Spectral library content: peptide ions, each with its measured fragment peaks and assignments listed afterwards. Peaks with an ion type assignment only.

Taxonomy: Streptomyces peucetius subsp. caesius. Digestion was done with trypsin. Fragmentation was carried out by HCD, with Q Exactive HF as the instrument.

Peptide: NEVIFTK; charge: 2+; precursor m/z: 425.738
BEGIN PEAKS
86.097[999] [imm(L/I)]
395.228[877] [y3]
248.161[779] [y2]
147.113[779] [y1]
508.315[768] [y4]
216.098[584] [a2]
129.102[566] [y1-H2O]
72.081[521] [imm(V)]
244.093[426] [b2]
87.056[411] [a1]
84.081[396] [imm(K-NH3)]
130.087[357] [y1-NH3]
120.081[338] [imm(F)]
102.055[318] [imm(E)]
226.082[292] [b2-H2O]
230.150[197] [y2-H2O]
84.045[131] [imm(E-H2O)]
362.208[117] [internal IFT]
END PEAKS
Reliability: 99%

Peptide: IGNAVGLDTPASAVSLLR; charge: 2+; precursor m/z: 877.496
BEGIN PEAKS
1299.730[999] [y13]
913.548[596] [y9]
1129.623[500] [y11]
1014.596[447] [y10]
356.193[337] [b4]
285.156[293] [b3]
243.110[255] [internal GNA]
1398.798[216] [y14]
342.178[191] [internal GNAV]
1242.715[173] [y12]
328.198[158] [a4]
175.120[105] [y1]
488.320[104] [y4]
1281.714[90] [y13-H2O]
495.258[89] [b6-NH3]
427.264[88] [a5]
171.113[83] [b2]
438.236[74] [b5-NH3]
455.263[71] [b5]
172.072[65] [internal GN]
1111.618[61] [y11-H2O]
186.088[53] [internal NA]
143.118[52] [a2]
658.422[49] [y6]
158.093[46] [y1-NH3]
745.462[42] [y7]
816.497[35] [y8]
587.387[30] [y5]
608.343[30] [b7-NH3]
385.210[27] [internal VGLD]
END PEAKS
Reliability: 99%

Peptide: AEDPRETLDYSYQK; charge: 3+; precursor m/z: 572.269
BEGIN PEAKS
173.092[999] [a2]
136.076[811] [imm(Y)]
129.102[807] [y1-H2O]
700.347[770] [y11 2+]
712.363[553] [internal PRETLD]
201.087[523] [b2]
257.161[350] [y2-H2O]
258.143[290] [y2-NH3]
147.113[282] [y1]
688.326[217] [y5]
525.265[206] [y4]
130.087[206] [y1-NH3]
275.172[171] [y2]
438.237[157] [y3]
691.839[121] [y11-NH3 2+]
803.365[106] [y6]
END PEAKS
Reliability: 99%

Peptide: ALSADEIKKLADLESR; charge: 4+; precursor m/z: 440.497
BEGIN PEAKS
157.134[999] [a2]
131.082[792] [internal SA-CO]
262.152[540] [y2]
803.430[471] [y7]
690.340[470] [y6]
504.277[465] [y4]
159.077[405] [internal SA]
931.523[329] [y8]
619.300[306] [y5]
175.119[300] [y1]
185.129[262] [b2]
245.075[238] [internal DE]
708.886[213] [y12 2+]
391.194[184] [y3]
242.188[158] [internal IK]
274.104[151] [internal SAD]
496.945[129] [y13 3+ isotope]
173.129[123] [internal LS-CO]
201.124[122] [internal LS]
1059.620[119] [y9]
530.316[103] [y9 2+]
642.868[103] [y11-NH3 2+]
316.114[102] [internal ADE]
158.092[92] [y1-NH3]
403.148[91] [internal SADE]
217.082[86] [internal ES]
187.072[86] [internal AD]
257.198[83] [internal KK]
525.615[82] [y14 3+]
496.609[79] [y13 3+]
651.379[76] [y11 2+]
586.856[70] [y10 2+]
245.126[69] [y2-NH3]
END PEAKS
Reliability: 99%

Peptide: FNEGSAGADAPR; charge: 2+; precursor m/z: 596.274
BEGIN PEAKS
120.081[999] [imm(F)]
801.388[416] [y9]
343.209[362] [y3]
262.119[311] [b2]
586.294[302] [y6]
930.428[247] [y10]
175.120[236] [y1]
657.332[212] [y7]
245.093[175] [b2-NH3]
744.364[159] [y8]
244.093[110] [internal NE]
272.172[107] [y2]
255.145[89] [y2-NH3]
458.235[72] [y4]
529.273[60] [y5]
234.124[58] [a2]
216.097[57] [internal GSA]
169.098[54] [internal AP]
1044.461[52] [y11]
102.056[49] [imm(E)]
431.159[40] [b4-NH3]
226.083[40] [internal NE-H2O]
374.135[39] [b3-NH3]
158.092[36] [y1-NH3]
301.115[35] [internal NEG]
84.045[35] [imm(E-H2O)]
87.056[33] [imm(N)]
141.102[32] [internal AP-CO]
END PEAKS
Reliability: 99%